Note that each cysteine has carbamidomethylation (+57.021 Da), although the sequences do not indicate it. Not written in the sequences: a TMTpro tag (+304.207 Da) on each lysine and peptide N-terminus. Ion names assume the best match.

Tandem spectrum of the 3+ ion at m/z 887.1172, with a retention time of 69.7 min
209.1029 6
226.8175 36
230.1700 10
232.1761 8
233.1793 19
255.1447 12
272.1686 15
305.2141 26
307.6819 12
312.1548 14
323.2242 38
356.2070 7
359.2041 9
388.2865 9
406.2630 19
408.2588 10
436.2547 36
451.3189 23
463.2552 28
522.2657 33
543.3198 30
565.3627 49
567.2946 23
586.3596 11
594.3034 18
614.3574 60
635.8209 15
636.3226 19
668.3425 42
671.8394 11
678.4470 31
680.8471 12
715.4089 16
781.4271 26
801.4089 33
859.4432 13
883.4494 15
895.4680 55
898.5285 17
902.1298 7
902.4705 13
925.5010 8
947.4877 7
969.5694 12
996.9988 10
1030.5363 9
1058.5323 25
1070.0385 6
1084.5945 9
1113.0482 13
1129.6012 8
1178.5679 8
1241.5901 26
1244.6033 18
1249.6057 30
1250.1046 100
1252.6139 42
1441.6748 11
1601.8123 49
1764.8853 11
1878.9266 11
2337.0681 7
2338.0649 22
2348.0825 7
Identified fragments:
272.1686 y2 +PR
359.2041 y3 +S
522.2657 y4 +Y
1601.8123 y10
801.4089 y10(2+)
1764.8853 y11 +Y
1878.9266 y12 +N
436.2547 b1 +M
567.2946 b2 +M
668.3425 b3 +T
781.4271 b4 +L
895.4680 b5 +N
1058.5323 b6 +Y
255.1447 y2-NH3
408.2588 a1
1030.5363 a6
305.2141 intact tag
Leading candidate: MMTLNYPEEKYEYSPR (99%)
Modified residues: only the fixed ones | Intensity explained: 32% | Source protein: NADH-quinone oxidoreductase subunit I (nuoI, Q6MIR9) | Protein positions: 39-54 | Species: Bdellovibrio bacteriovorus | Precursor neutral mass: 2658.330 Da | Stretches of unproven order: P7-E12, P15-R16

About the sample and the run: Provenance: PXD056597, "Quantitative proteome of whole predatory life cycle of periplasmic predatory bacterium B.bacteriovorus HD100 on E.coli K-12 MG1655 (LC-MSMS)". Sample from Bdellovibrio bacteriovorus HD100. Recorded for this sample: strain: HD100 and K-12 MG1655; material: cell pellet; genotype: wild type; medium: Ca/HEPES buffer. For digestion, trypsin was used. Measurements were performed with Orbitrap Fusion Lumos as the instrument.